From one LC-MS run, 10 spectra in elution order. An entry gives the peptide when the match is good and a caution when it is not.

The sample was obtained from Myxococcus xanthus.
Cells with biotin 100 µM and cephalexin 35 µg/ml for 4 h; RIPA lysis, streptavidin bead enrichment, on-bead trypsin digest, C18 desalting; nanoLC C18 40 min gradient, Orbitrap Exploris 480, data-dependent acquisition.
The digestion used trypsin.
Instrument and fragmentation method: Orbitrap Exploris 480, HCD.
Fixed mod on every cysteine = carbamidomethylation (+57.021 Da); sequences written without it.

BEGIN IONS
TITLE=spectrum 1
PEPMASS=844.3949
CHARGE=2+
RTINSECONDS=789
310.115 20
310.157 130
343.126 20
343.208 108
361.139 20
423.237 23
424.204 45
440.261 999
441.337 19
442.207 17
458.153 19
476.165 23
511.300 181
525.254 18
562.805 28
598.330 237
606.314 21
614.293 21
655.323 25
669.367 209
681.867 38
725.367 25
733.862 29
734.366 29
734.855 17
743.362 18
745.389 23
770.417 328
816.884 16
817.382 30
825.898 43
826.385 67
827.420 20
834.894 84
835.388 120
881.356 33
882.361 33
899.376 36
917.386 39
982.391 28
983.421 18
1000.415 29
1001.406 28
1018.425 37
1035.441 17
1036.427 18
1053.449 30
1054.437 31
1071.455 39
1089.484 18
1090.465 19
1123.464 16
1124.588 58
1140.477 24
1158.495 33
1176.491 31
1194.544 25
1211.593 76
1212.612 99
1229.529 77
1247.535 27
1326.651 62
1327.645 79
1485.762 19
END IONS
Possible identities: {"SN(+0.98)GTDSK(+226.08)TASAPPAR as its M+1 isotope": 0.90}
Intensity explained: 73% | From protein: Small ribosomal subunit protein bS18 (rpsR, Q1D290) | Protein's organism: Myxococcus xanthus | Observed mass: 1686.775 Da (M+1 peak)
Fragment ions: b4-H2O+ = 343.126; y3+ = 343.208; b4+ = 361.139; y4-NH3+ = 423.237; y4+ = 440.261; b5-H2O+ = 458.153; b5+ = 476.165; y5+ = 511.300; y9++ = 562.805; y6+ = 598.330; y10++ = 606.314; int(SK(+226.08)TA) = 614.293; y11-NH3++ = 655.323; y7+ = 669.367; y13-H2O++ = 733.862; y13-H2O++ isotope = 734.366; y8+ = 770.417; prec-H2O++ = 834.894; prec-NH3++ = 835.388; b8-H2O+ = 1000.415; b8-NH3+ = 1001.406; b8+ = 1018.425; b9-H2O+ = 1071.455; y9+ = 1124.588; b10-H2O+ = 1158.495; b10+ = 1176.491; b11-H2O+ = 1229.529; b11+ = 1247.535; y11+ = 1326.651; y11+ isotope = 1327.645

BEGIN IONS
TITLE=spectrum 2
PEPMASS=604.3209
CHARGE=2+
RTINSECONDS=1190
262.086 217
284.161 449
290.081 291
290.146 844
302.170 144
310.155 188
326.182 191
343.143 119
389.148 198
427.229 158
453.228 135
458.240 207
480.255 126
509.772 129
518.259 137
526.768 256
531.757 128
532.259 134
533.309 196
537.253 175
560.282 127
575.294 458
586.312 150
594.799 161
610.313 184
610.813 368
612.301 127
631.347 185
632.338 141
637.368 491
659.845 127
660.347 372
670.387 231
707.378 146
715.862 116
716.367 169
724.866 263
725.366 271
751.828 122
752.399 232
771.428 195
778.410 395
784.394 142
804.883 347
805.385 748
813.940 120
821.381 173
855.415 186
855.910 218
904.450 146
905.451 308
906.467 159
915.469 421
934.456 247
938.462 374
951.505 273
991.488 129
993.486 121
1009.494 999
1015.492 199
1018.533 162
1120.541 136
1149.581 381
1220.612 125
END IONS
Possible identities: {"VVAGEDPITHLG": 0.99}
Intensity explained: 17% | Observed mass: 1206.627 Da
Fragment ions: y3+ = 326.182; y4+ = 427.229; y6+ = 637.368; y7+ = 752.399; y9+ = 938.462; y10-H2O+ = 991.488; y10+ = 1009.494

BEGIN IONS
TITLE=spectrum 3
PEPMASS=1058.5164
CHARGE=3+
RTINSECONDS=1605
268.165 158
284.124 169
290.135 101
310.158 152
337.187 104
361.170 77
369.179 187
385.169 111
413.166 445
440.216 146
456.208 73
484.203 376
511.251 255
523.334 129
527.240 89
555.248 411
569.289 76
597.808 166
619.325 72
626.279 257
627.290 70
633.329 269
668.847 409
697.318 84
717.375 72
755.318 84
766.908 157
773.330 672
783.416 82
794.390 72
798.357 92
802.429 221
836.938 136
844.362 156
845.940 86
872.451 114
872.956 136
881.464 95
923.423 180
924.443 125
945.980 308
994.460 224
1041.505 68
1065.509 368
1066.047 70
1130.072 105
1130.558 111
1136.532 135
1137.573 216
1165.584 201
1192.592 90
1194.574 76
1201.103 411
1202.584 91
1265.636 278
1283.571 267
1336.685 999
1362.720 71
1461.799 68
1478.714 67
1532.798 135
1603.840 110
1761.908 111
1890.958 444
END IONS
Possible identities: {"RGPLVEMK(+226.08)GAAPVASAEPAAEAAPEGEAAAE": 0.45}
Observed mass: 3172.527 Da
Fragment ions: int(GPL) = 268.165; int(PEG) = 284.124; y3+ = 290.135; y4+ = 361.170; int(AEPA) = 369.179; int(SAEP) = 385.169; int(PEGE) = 413.166; int(PAAEA) = 440.216; int(PEGEA) = 484.203; int(PAAEAA) = 511.251; b5+ = 523.334; b9++ = 597.808; b10++ = 633.329; b11++ = 668.847; b12++ = 717.375; y8-H2O+ = 755.318; b13++ = 766.908; y8+ = 773.330; b7+ = 783.416; b14++ = 802.429; b15-H2O++ = 836.938; y9+ = 844.362; b15++ = 845.940; b16-H2O++ = 872.451; b16-NH3++ = 872.956; b16++ = 881.464; b17++ = 945.980; b21++ = 1130.072; b8+ = 1137.573; b22++ = 1165.584; b23-NH3++ = 1192.592; b23++ = 1201.103; b10+ = 1265.636; y14+ = 1283.571; b11+ = 1336.685; b13+ = 1532.798; b14+ = 1603.840; b16+ = 1761.908; b17+ = 1890.958

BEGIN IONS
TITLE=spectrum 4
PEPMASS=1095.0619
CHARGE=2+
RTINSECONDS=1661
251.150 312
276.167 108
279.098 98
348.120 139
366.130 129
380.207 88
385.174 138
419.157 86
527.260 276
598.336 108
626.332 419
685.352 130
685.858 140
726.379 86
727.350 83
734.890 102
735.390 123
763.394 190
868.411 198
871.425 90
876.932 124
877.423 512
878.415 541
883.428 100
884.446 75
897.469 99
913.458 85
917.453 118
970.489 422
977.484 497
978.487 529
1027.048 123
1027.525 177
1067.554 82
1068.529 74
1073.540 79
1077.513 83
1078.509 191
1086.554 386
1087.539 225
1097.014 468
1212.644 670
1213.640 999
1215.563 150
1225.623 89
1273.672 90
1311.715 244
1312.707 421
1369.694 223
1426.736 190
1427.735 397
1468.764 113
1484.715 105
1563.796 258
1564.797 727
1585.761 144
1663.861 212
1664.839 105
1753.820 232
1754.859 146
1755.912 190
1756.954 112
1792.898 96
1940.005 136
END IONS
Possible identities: {"HLFEVHDVPVVASK(+226.08)ETR": 0.80}
Observed mass: 2188.109 Da
Fragment ions: b2+ = 251.150; y2+ = 276.167; b3-H2O+ = 380.207; b4+ = 527.260; a5+ = 598.336; b5+ = 626.332; a6+ = 735.390; b6+ = 763.394; b7+ = 878.415; b14-NH3++ = 884.446; y6+ = 917.453; b8+ = 977.484; b8+ isotope = 978.487; prec-NH3++ = 1086.554; y9+ = 1212.644; y9+ isotope = 1213.640; y10+ = 1311.715; y11+ = 1426.736; y12+ = 1563.796

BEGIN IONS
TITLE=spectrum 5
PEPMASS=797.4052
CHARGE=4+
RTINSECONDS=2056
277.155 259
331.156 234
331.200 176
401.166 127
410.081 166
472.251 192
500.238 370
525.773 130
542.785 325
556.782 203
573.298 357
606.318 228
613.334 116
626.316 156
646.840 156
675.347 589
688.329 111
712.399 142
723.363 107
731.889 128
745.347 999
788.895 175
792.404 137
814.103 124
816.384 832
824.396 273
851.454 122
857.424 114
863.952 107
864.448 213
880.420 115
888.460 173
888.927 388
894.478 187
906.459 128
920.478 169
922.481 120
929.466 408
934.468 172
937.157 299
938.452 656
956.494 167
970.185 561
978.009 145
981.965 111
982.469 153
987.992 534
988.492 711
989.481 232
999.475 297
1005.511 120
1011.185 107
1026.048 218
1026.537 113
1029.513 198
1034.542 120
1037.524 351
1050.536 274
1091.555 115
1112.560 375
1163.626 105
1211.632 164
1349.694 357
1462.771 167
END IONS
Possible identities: {"AMVVELHAAQLEGLLAGDTPEARFQDFTR as its M+1 isotope": 0.45}
Observed mass: 3185.592 Da (M+1 peak)
Fragment ions: b10++ = 525.773; b12++ = 646.840; b13++ = 675.347; b14++ = 731.889; b9+ = 922.481; b10+ = 1050.536; b11+ = 1163.626; b13+ = 1349.694; b14+ = 1462.771

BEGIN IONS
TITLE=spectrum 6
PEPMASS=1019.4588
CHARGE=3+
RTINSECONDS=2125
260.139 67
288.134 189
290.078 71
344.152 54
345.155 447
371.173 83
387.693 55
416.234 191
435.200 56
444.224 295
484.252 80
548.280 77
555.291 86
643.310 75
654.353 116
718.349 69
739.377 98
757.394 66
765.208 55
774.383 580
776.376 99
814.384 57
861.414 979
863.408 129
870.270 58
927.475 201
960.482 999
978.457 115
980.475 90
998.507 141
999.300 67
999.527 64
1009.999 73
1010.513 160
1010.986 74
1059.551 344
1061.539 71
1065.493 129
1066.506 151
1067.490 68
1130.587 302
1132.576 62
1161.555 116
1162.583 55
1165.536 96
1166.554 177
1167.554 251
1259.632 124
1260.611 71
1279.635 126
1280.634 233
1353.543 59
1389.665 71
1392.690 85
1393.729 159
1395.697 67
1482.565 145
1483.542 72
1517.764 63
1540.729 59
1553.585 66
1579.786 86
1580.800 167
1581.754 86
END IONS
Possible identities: {"TWGVPICIAYCEGCEEAVVSPELMER as its M+1 isotope": 0.99}
Intensity explained: 54% | From protein: Isoleucine--tRNA ligase (ileS, A0AAE6FV03) | Protein's organism: Myxococcus xanthus | Observed mass: 3055.355 Da (M+1 peak)
Fragment ions: a2+ = 260.139; b2+ = 288.134; int(CE) = 290.078; b3+ = 345.155; int(PIC) = 371.173; y6++ = 387.693; y3+ = 435.200; b4+ = 444.224; y4+ = 548.280; b6+ = 654.353; y6+ = 774.383; b7+ = 814.384; y7+ = 861.414; b8+ = 927.475; y8+ = 960.482; b9+ = 998.507; y9+ = 1059.551; y10+ = 1130.587; y11+ = 1259.632

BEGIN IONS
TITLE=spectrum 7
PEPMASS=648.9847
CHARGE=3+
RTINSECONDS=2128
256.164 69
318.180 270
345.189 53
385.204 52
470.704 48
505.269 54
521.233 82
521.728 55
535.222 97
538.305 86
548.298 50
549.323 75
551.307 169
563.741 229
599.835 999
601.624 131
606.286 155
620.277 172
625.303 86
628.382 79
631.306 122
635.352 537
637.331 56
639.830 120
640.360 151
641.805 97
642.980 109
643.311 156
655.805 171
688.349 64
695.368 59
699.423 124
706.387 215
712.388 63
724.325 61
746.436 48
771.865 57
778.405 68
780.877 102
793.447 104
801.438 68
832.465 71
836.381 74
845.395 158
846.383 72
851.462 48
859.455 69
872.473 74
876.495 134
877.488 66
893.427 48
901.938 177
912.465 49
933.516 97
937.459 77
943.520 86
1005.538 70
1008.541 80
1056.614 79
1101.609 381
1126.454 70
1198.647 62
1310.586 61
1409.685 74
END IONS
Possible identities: unknown
Observed mass: 1943.932 Da

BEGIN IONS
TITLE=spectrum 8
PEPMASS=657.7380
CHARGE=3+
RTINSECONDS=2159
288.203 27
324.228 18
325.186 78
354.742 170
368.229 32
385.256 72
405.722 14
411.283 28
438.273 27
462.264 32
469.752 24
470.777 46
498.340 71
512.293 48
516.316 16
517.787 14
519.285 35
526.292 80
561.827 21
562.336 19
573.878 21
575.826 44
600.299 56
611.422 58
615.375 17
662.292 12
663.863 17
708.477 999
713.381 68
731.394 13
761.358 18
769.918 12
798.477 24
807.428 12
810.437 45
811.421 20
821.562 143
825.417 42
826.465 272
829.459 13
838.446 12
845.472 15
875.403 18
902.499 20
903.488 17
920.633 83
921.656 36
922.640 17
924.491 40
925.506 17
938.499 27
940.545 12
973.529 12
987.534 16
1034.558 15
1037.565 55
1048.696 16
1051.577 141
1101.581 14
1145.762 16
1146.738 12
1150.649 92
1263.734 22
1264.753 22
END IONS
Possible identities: {"LINKEDIPQVLPILPLR": 0.99}
Intensity explained: 74% | Observed mass: 1970.192 Da
Fragment ions: y2+ = 288.203; int(LPI) = 324.228; int(PQV) = 325.186; y6++ = 354.742; y3-NH3+ = 368.229; y3+ = 385.256; y7++ = 411.283; int(IPQV) = 438.273; b8++ = 462.264; y4+ = 498.340; b9++ = 526.292; b10++ = 575.826; y5+ = 611.422; y6+ = 708.477; b6+ = 713.381; a7+ = 798.477; y7+ = 821.562; b7+ = 826.465; y8+ = 920.633; b9-NH3+ = 1034.558; y9+ = 1048.696; b9+ = 1051.577; b10+ = 1150.649; b11+ = 1263.734

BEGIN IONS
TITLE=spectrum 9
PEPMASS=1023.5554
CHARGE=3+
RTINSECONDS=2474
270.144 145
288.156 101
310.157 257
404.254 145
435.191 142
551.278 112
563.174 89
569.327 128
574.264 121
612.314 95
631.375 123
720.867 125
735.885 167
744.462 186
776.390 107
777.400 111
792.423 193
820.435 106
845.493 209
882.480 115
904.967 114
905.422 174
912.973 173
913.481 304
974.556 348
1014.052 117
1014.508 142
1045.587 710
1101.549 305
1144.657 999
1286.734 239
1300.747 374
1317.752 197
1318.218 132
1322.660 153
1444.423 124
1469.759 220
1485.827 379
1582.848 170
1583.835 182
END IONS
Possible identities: {"TSVM(+15.99)PLLIHGDAAFIGQGVVAETLNLSGLK as its M+1 isotope": 0.98}
Intensity explained: 60% | From protein: oxoglutarate dehydrogenase (succinyl-transferring) (sucA, Q1CZK3) | Protein's organism: Myxococcus xanthus | Observed mass: 3067.644 Da (M+1 peak)
Fragment ions: b3-H2O+ = 270.144; b3+ = 288.156; y4+ = 404.254; b4+ = 435.191; y6+ = 631.375; y7+ = 744.462; b16++ = 820.435; y8+ = 845.493; b18++ = 912.973; b18++ isotope = 913.481; y9+ = 974.556; y10+ = 1045.587; y11+ = 1144.657; y13+ = 1300.747; b13+ = 1322.660; b14+ = 1469.759; y15+ = 1485.827; b15+ = 1582.848

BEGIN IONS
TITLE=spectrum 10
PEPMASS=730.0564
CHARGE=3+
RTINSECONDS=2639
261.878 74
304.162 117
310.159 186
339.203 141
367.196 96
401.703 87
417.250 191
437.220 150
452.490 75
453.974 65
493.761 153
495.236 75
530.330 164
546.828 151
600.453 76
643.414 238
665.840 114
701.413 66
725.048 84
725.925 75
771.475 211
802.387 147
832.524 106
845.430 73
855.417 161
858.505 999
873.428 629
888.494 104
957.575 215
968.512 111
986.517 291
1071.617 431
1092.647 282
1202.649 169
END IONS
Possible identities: {"ASK(+226.08)AFAAIMNVSQLLLER": 0.85}
Intensity explained: 75% | Observed mass: 2187.147 Da
Fragment ions: y2+ = 304.162; b6++ = 401.703; y3+ = 417.250; b7++ = 437.220; b8++ = 493.761; b3-H2O+ = 495.236; y4+ = 530.330; y5+ = 643.414; b11++ = 665.840; y6+ = 771.475; b6+ = 802.387; a7+ = 845.430; b7-H2O+ = 855.417; y7+ = 858.505; b7+ = 873.428; y8+ = 957.575; b8-H2O+ = 968.512; b8+ = 986.517; y9+ = 1071.617; y10+ = 1202.649